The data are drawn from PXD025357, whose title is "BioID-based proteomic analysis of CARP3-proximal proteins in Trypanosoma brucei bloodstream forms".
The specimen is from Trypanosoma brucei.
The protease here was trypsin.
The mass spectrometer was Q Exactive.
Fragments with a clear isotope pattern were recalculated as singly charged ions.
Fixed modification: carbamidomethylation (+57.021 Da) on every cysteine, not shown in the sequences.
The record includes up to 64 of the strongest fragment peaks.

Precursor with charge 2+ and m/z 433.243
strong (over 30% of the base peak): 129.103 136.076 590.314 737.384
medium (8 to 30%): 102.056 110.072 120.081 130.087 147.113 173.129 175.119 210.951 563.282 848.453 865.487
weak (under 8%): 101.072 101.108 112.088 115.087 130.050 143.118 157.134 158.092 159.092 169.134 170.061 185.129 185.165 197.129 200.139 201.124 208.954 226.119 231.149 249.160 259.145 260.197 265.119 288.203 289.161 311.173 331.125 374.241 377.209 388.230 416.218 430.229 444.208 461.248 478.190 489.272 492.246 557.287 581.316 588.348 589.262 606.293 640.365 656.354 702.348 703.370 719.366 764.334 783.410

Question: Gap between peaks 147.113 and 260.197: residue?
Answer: The match is leucine or isoleucine (L/I): gap 113.084, residue mass 113.084.

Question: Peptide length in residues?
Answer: Length: 7 residues.

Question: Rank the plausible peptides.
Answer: KFTDNIK
ID confidence: very high
Other candidates: nothing close

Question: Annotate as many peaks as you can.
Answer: 129.10 -> y1-H2O, 737.38 -> y6, 590.31 -> y5, 147.11 -> y1, 130.09 -> y1-NH3, 120.08 -> Imm-F, 374.24 -> y3, 589.26 -> b5-NH3, 331.13 -> internal-TDN, 492.25 -> b4, 489.27 -> y4, 606.29 -> b5, 101.11 -> a1, 444.21 -> internal-TDNI, 260.20 -> y2, 259.15 -> b2-NH3, 702.35 -> b6-NH3

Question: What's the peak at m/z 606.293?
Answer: m/z 606.293 is labelled b5, which refers to the first 5 residues (KFTDN), charge 1+.